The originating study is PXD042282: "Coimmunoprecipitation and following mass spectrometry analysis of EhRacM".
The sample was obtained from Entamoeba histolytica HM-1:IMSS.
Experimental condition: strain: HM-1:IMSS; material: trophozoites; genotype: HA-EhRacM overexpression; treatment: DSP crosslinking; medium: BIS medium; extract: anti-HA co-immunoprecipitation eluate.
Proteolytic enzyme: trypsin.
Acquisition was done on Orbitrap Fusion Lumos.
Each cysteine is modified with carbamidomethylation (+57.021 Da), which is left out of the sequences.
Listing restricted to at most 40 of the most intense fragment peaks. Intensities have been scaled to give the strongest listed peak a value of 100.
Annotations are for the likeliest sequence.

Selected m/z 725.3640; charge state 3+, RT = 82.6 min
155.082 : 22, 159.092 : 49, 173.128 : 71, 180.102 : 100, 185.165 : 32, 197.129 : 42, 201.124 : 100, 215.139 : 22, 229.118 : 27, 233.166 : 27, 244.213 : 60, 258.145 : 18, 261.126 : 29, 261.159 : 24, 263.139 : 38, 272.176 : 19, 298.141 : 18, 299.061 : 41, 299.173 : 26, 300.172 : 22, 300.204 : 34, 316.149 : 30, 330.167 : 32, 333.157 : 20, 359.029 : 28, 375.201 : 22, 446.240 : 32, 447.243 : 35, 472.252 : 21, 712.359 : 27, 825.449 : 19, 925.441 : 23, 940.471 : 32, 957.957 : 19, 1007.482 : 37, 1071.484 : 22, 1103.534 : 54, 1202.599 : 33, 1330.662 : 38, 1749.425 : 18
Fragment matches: 712.359 [y6], 825.449 [y7 +I], 940.471 [y8 +D], 1103.534 [y9 +Y], 1202.599 [y10 +V], 1330.662 [y11 +Q], 201.124 [b2 +VT], 316.149 [b3 +D], 957.957 [b16 2+], 298.141 [b3-H2O], 173.128 [a2], 330.167 [internal TDL], 159.092 [Imm-W]
Putative peptide: VTDLTWQQVYDIAEHDIK
Confidence: 0.99
Mods: none
Theoretical neutral mass: 2173.0691 Da
Mass error: +0.5 ppm
Explained intensity: 38%
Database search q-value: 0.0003
Observed mass: 2173.070 Da
Stretches of unproven order: V1-T2, L4-Q7, A13-D16, I17-K18